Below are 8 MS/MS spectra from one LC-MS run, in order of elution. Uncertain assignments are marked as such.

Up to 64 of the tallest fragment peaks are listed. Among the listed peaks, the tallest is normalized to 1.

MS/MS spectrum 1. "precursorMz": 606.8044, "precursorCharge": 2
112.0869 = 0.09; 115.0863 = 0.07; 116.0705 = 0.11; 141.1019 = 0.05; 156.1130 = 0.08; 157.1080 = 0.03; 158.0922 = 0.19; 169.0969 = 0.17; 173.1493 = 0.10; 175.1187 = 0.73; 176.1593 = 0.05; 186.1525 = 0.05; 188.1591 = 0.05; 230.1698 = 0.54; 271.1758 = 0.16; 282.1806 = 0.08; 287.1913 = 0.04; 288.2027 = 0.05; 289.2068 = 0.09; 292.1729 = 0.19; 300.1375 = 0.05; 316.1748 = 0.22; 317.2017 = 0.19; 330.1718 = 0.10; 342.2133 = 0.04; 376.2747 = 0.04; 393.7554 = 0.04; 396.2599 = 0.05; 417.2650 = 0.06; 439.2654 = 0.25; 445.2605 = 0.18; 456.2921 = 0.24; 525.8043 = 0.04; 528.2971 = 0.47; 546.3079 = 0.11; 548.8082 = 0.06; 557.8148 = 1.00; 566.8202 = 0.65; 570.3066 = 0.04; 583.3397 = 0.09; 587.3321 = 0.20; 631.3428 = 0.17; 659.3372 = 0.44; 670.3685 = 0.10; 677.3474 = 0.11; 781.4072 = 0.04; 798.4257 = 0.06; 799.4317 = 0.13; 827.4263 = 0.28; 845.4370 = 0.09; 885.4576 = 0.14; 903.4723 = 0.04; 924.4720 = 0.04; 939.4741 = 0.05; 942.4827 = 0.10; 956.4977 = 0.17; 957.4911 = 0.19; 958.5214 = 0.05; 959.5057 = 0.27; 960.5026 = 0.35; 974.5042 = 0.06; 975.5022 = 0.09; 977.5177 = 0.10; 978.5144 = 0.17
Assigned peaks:
y1	175.1187
y2	288.2027
y4	456.2921
y5	587.3321
b1	317.2017
b2	445.2605
y1-H2O	157.1080
y1-NH3	158.0922
y2-NH3	271.1758
y3-NH3	342.2133
y4-NH3	439.2654
y5-NH3	570.3066
y6-H3PO4	670.3685
y7-H3PO4	798.4257
b3-H3PO4	528.2971
b4-H3PO4	659.3372
b6-H3PO4	827.4263
a1	289.2068
a2	417.2650
precursor-H3PO4^2	557.8148
int(PA-CO)	141.1019
int(PA)	169.0969
int(PAL)	282.1806
int(MPA)	300.1375
Imm-R-NH3	112.0869
cleaved tag	230.1698
Interpretation: [TMT6plex]-SQT[Phospho]MPALR
Estimated probability: 0.99

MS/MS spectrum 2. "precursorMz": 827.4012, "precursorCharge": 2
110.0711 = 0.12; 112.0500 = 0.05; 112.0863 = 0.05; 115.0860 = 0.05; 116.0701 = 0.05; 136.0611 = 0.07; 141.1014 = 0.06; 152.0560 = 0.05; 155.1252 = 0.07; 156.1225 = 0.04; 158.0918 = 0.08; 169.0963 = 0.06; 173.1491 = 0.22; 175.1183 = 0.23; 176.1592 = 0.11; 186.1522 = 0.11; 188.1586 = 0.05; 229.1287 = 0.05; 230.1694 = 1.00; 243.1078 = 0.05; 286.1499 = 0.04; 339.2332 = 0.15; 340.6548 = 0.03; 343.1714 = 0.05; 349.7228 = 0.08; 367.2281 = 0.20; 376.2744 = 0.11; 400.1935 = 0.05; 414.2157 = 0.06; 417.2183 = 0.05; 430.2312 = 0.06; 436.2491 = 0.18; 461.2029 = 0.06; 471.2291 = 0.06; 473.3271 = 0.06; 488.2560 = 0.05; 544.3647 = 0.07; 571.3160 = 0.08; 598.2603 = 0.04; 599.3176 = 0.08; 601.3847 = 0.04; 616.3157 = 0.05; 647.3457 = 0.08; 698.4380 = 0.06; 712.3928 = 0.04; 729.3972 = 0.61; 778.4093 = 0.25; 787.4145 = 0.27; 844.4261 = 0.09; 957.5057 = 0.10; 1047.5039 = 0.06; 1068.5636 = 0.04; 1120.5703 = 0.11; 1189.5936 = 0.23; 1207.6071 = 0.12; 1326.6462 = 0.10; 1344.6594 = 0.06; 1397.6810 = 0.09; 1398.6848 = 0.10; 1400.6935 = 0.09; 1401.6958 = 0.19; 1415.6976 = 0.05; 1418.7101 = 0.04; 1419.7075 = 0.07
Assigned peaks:
y1	175.1183
y5	417.2183
y6	488.2560
y7	616.3157
y8	729.3972
y9	844.4261
y10	957.5057
y11	1120.5703
b1	367.2281
y1-NH3	158.0918
y2-NH3	229.1287
y3-NH3	286.1499
y4-NH3	343.1714
y5-NH3	400.1935
y6-NH3	471.2291
y12-H3PO4	1189.5936
b2-H3PO4	436.2491
b3-H3PO4	599.3176
b4-H3PO4	712.3928
b7-H3PO4	1068.5636
a1	339.2332
precursor-H3PO4^2	778.4093
int(AGGG)	243.1078
Imm-H	110.0711
Imm-R-NH3	112.0863
cleaved tag	230.1694
Interpretation: [TMT6plex]-HS[Phospho]YIDLQAGGGAR
Estimated probability: 0.99

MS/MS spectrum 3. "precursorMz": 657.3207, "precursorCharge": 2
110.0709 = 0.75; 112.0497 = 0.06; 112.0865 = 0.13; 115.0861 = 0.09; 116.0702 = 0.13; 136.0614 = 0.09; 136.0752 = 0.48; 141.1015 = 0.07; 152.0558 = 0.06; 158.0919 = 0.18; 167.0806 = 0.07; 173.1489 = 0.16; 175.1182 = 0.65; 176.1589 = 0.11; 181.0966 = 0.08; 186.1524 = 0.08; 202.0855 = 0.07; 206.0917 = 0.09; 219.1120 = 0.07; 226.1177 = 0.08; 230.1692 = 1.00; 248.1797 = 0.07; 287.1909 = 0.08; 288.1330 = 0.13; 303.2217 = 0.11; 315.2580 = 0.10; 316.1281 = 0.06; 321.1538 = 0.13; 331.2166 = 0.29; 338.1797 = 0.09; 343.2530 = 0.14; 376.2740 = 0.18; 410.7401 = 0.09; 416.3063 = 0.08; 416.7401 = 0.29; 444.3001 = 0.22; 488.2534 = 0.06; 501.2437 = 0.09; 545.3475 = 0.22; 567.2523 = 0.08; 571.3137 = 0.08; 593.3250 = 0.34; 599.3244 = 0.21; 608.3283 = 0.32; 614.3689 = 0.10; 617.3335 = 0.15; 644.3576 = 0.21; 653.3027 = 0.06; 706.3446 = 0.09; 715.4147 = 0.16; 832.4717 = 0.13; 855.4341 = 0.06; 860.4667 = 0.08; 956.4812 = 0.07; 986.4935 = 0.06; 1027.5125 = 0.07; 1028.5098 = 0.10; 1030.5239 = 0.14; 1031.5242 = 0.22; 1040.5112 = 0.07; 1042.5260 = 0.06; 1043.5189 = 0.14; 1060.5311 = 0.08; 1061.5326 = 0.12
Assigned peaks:
y1	175.1182
y2	338.1797
y3	501.2437
b1	331.2166
b2	444.3001
b3	545.3475
y1-NH3	158.0919
y2-NH3	321.1538
b4-H3PO4	614.3689
b5-H3PO4	715.4147
a1	303.2217
a2	416.3063
precursor-H3PO4^2	608.3283
Imm-R-NH3	112.0865
Imm-Y	136.0752
cleaved tag	230.1692
Interpretation: [TMT6plex]-TITS[Phospho]TYYR
Estimated probability: 0.70
Could also be: [TMT6plex]-TITST[Phospho]YYR, 0.25
Localization is not certain.

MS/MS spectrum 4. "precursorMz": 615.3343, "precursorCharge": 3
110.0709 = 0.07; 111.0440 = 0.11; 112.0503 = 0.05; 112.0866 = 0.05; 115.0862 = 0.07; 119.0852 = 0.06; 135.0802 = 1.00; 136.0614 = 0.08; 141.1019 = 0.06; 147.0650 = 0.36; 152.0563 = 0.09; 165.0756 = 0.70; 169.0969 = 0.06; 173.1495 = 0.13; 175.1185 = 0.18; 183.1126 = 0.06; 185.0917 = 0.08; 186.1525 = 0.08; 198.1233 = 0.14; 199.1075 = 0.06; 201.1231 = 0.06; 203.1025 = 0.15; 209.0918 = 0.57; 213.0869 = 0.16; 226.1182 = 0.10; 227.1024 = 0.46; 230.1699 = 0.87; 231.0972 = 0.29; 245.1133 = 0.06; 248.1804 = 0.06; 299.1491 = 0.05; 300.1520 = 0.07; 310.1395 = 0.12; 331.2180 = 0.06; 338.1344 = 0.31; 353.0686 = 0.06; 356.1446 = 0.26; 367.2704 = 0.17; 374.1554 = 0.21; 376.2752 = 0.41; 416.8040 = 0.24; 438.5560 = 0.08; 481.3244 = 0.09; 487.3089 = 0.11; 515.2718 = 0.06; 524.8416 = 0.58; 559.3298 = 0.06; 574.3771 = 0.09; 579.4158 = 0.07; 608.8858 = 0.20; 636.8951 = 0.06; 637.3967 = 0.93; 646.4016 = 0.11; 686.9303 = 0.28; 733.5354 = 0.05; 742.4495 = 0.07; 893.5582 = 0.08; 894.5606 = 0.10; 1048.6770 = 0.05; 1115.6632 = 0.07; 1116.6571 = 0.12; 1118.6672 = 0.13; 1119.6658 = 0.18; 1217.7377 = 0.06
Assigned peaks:
y1	376.2752
y2	733.5354
y2^2	367.2704
y3^2	416.8040
y4^2	481.3244
y5	1048.6770
y5^2	524.8416
y6^2	574.3771
b2	245.1133
b3	374.1554
y7-H3PO4^2	608.8858
y8-H3PO4^2	637.3967
y9-H3PO4^2	686.9303
b2-H2O	227.1024
b3-H2O	356.1446
cleaved tag	230.1699
Interpretation: [Acetyl]-TTEVGS[Phospho]VSEVK[TMT6plex]K[TMT6plex]
Estimated probability: 0.99

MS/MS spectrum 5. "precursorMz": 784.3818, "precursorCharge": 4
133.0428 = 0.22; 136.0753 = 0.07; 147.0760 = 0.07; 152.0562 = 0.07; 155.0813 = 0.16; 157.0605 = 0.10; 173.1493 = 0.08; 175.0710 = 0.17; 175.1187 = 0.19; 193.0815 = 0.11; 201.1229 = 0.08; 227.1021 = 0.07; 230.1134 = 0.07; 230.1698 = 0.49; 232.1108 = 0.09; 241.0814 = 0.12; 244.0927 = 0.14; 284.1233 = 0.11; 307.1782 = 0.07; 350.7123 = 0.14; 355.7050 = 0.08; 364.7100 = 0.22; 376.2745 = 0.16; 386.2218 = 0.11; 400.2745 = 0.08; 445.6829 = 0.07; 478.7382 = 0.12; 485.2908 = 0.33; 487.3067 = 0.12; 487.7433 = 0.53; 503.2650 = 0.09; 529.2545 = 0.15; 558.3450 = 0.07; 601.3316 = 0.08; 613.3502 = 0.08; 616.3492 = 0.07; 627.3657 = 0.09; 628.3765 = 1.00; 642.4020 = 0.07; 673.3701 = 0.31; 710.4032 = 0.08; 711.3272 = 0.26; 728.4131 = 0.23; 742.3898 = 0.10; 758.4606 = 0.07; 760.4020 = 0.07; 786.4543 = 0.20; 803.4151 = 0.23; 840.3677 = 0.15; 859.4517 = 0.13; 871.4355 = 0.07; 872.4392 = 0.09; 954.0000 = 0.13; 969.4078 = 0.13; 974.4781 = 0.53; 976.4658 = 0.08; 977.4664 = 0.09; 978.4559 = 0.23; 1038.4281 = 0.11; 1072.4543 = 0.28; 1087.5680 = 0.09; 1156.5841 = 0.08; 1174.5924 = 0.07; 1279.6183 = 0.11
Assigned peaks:
y1	175.1187
y6	628.3765
y8	872.4392
y13^2	803.4151
y16^2	954.0000
b4	711.3272
b5	840.3677
b6	969.4078
b2-H3PO4	386.2218
b3-H3PO4	485.2908
b4-H3PO4	613.3502
b5-H3PO4	742.3898
b6-H3PO4	871.4355
Imm-C(cam)	133.0428
cleaved tag	230.1698
Interpretation: [TMT6plex]-SS[Phospho]VQEEC[Carbamidomethyl]VSTISSSK[TMT6plex]DEDPLAATR
Estimated probability: 0.60
Could also be: [TMT6plex]-S[Phospho]SVQEEC[Carbamidomethyl]VSTISSSK[TMT6plex]DEDPLAATR, 0.30
Localization is not certain.

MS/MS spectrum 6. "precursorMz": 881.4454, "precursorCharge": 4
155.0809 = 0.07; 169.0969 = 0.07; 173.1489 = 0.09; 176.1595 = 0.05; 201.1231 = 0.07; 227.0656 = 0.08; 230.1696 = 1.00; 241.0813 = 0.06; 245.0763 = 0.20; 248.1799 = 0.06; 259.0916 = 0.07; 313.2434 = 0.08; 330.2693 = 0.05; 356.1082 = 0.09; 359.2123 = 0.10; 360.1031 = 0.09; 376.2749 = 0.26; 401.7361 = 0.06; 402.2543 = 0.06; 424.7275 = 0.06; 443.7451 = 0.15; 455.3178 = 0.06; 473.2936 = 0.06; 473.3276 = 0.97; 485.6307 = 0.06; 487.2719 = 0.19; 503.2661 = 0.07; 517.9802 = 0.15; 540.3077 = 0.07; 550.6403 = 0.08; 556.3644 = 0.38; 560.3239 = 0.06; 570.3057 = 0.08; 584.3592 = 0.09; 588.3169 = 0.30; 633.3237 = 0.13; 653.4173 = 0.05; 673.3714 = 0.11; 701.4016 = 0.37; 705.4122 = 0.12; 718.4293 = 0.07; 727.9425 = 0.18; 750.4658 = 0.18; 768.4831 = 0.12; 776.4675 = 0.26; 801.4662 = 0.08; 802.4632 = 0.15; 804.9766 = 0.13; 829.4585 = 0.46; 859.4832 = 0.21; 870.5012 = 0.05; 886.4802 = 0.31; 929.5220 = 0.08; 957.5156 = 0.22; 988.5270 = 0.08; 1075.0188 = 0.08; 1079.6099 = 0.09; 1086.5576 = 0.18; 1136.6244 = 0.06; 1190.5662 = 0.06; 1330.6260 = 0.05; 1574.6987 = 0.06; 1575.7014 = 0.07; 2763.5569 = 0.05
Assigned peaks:
y1	376.2749
y2	473.3276
y5^2	424.7275
y10^3	550.6403
b1	359.2123
b2	487.2719
b3	588.3169
b4	701.4016
b5	829.4585
b6	886.4802
b7	957.5156
b8	1086.5576
b10	1330.6260
b12	1574.6987
y2-H2O	455.3178
y3-H3PO4	556.3644
y4-H3PO4	653.4173
y5-H3PO4	750.4658
y9-H3PO4^2	727.9425
y10-H3PO4^2	776.4675
y11-H3PO4^2	804.9766
b3-H2O	570.3057
a3	560.3239
a5	801.4662
a7	929.5220
int(GP)	155.0809
int(ED-H2O)	227.0656
int(EE-H2O)	241.0813
int(ED)	245.0763
int(EE)	259.0916
int(DED)	360.1031
int(PSYK[TMT6plex])	705.4122
int(PPSYK[TMT6plex])	802.4632
cleaved tag	230.1696
b12 13C	1575.7014
Interpretation: [TMT6plex]-EQTLQGAEEDEDLEGPPSYK[TMT6plex]PPT[Phospho]PK[TMT6plex]
Estimated probability: 0.98

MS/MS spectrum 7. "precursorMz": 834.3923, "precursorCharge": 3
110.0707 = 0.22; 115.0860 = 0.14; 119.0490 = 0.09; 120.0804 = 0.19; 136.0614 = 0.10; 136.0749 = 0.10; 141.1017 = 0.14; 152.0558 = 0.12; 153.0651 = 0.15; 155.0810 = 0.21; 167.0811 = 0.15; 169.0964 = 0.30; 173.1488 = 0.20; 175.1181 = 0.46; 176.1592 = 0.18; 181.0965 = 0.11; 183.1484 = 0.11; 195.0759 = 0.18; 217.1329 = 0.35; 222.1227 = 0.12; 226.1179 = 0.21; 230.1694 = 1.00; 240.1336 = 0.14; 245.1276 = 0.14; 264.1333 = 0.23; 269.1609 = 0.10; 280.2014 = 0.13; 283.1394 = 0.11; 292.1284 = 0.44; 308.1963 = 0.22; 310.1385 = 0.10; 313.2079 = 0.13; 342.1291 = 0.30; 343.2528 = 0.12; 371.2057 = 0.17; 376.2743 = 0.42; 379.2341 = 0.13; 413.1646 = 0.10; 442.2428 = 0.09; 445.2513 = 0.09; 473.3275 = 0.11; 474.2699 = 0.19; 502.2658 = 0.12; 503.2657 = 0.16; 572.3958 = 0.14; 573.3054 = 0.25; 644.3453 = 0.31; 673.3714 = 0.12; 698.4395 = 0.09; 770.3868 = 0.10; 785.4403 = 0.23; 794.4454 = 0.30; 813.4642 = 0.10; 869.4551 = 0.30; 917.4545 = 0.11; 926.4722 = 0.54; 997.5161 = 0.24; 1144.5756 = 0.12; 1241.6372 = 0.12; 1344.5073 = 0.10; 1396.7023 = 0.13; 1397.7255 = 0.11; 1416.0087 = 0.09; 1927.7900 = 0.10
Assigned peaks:
y1	175.1181
y4	445.2513
y5	573.3054
y6	644.3453
y8	869.4551
y9	926.4722
y10	997.5161
y11	1144.5756
y12	1241.6372
b3-H3PO4	310.1385
int(APG)	226.1179
int(GPQ)	283.1394
int(PPL)	308.1963
int(PPLA)	379.2341
Imm-F	120.0804
Interpretation: [Acetyl]-ST[Phospho]PPLAASGMAPGPFAGPQAQQAAR
Estimated probability: 0.40
Could also be: [Acetyl]-S[Phospho]TPPLAASGMAPGPFAGPQAQQAAR, 0.25; [Acetyl]-STPPLAAS[Phospho]GMAPGPFAGPQAQQAAR, 0.20
Localization is not certain.

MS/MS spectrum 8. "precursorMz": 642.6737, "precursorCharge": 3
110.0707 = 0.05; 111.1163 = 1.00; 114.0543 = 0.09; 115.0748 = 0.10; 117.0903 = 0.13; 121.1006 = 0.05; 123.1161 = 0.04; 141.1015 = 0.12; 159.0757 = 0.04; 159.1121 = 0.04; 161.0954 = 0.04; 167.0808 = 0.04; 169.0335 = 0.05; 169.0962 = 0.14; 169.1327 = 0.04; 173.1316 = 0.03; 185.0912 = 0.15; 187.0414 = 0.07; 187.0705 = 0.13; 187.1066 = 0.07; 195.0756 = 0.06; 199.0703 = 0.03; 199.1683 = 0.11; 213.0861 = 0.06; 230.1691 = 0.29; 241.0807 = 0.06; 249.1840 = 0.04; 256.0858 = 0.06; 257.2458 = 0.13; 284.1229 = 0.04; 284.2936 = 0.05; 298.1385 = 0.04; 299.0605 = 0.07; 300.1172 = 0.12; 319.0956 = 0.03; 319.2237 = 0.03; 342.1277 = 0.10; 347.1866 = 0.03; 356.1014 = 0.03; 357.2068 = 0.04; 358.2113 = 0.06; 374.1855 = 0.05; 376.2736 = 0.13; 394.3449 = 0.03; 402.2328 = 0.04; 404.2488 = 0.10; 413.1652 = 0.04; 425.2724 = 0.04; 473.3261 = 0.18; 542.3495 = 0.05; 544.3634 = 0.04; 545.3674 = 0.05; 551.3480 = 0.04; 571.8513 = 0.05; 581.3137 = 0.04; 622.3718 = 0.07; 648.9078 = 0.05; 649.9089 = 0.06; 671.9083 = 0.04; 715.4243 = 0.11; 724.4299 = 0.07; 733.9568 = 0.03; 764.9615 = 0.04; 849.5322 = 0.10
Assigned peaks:
y1	376.2736
y2	473.3261
b1	114.0543
b2	185.0912
b3	300.1172
y3-H3PO4	542.3495
y6-H3PO4	849.5322
y6-H3PO4^2	425.2724
y8-H3PO4^2	571.8513
y9-H3PO4^2	622.3718
y10-H3PO4^2	671.9083
y11-H3PO4^2	715.4243
y12-H3PO4^2	764.9615
b2-H2O	167.0808
Imm-H	110.0707
cleaved tag	230.1691
Interpretation: [Acetyl]-AADVSVTHRPPLS[Phospho]PK[TMT6plex]
Estimated probability: 0.99

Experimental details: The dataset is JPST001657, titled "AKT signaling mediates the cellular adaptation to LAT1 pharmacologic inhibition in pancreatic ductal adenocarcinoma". The sample originates from Homo sapiens. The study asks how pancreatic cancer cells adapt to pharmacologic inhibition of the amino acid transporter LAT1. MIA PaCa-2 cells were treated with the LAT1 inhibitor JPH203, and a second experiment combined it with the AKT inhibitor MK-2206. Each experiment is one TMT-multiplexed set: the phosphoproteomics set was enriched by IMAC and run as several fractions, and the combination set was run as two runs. Cell lysates digested, labelled with tandem mass tags, phosphopeptides enriched by immobilized metal affinity chromatography (stepwise elution fractions); LC-MS/MS on a Q Exactive with MS2-based TMT quantitation. Proteolysis: trypsin. Analysis was carried out on Q Exactive.